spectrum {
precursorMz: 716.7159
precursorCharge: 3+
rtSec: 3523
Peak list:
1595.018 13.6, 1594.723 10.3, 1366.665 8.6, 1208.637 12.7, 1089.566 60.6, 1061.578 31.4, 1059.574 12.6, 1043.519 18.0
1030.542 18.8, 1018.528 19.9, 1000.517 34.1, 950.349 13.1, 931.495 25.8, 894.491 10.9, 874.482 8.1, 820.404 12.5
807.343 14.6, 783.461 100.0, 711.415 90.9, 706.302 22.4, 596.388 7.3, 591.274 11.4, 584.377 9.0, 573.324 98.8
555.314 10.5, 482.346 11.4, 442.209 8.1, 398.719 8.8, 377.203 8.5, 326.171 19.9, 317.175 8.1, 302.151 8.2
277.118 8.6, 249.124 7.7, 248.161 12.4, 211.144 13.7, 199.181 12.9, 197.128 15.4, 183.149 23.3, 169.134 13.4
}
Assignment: RLLVNDYGSAFEPLPVETK
Certainty: 99%
Next best: none close
Error: -0.2 ppm
Share of listed intensity explained: 75%
Backbone bonds with an ion: 11 of 18
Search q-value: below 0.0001
Source protein: Putative importin-beta 3 (A0A3Q0KE26)
Measured neutral mass: 2147.126 Da
Annotated peaks:
m/z 169.134: int PV-CO
m/z 183.149: int PL-CO
m/z 197.128: int PV
m/z 211.144: int PL
m/z 248.161: y2
m/z 249.124: int FE-CO
m/z 277.118: int FE
m/z 326.171: int PVE
m/z 377.203: y3
m/z 482.346: b4
m/z 555.314: y5-H2O
m/z 573.324: y5
m/z 596.388: b5
m/z 711.415: b6
m/z 783.461: y7
m/z 874.482: b7
m/z 894.491: y8-H2O
m/z 931.495: b8
m/z 1000.517: b9-H2O
m/z 1018.528: b9
m/z 1059.574: y9
m/z 1061.578: a10
m/z 1089.566: b10

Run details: The sample material stems from Schistosoma mansoni. Adult worms perfused from mice at 45 days, fixed in RNAlater, microdissected; sonicated, RapiGest denaturation, reduction/alkylation, trypsin digestion; nano-LC-MS/MS DDA on Q Exactive HF, Orbitrap Fusion (CID/HCD) or Q Exactive (geLC). Recorded for this sample: material: esophageal fragment; time: adult, 45 days after mouse infection. Proteins were cut into peptides with trypsin.